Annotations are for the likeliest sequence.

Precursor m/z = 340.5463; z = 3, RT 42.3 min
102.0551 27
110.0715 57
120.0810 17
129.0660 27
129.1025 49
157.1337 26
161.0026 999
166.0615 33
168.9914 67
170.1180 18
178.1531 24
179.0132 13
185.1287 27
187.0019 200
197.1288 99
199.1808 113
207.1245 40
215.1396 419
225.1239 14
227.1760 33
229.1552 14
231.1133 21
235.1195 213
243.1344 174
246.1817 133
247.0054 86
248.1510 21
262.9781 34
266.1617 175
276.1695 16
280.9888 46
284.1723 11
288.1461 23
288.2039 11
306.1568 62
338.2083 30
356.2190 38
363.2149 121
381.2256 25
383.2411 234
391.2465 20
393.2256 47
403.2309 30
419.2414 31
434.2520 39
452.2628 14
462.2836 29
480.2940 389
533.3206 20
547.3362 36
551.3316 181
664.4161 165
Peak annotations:
| m/z | ion |
|---|---|
| 246.1817 | y2+ |
| 383.2411 | y3+ |
| 480.2940 | y4+ |
| 551.3316 | y5+ |
| 276.1695 | y5++ |
| 664.4161 | y6+ |
| 243.1344 | b2+ |
| 356.2190 | b3+ |
| 229.1552 | y2-NH3+ |
| 462.2836 | y4-H2O+ |
| 225.1239 | b2-H2O+ |
| 338.2083 | b3-H2O+ |
| 215.1396 | a2+ |
| 306.1568 | int. APH |
| 363.2149 | int. PHK |
| 419.2414 | int. IAPH |
| 434.2520 | int. APHK |
| 102.0551 | E immonium |
| 110.0715 | H immonium |
Possible sequences:
1. IEIIAPHKV [almost certain]
PTMs: none
Elemental formula: C48H82N12O12
Calculated mass: 1018.6175 Da
Share of listed intensity explained: 45%
Backbone bonds with an ion: 6 of 8
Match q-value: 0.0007
From protein: Voltage-gated inwardly rectifying potassium channel KCNH6 (KCNH6, Q9H252)
Position in protein: 204-212
Species: Homo sapiens

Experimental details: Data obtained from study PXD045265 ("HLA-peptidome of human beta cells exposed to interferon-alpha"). The sample under study is from Homo sapiens. Keep in mind that nobody digested this sample with a protease before measuring it. The peptides were measured on Q Exactive HF.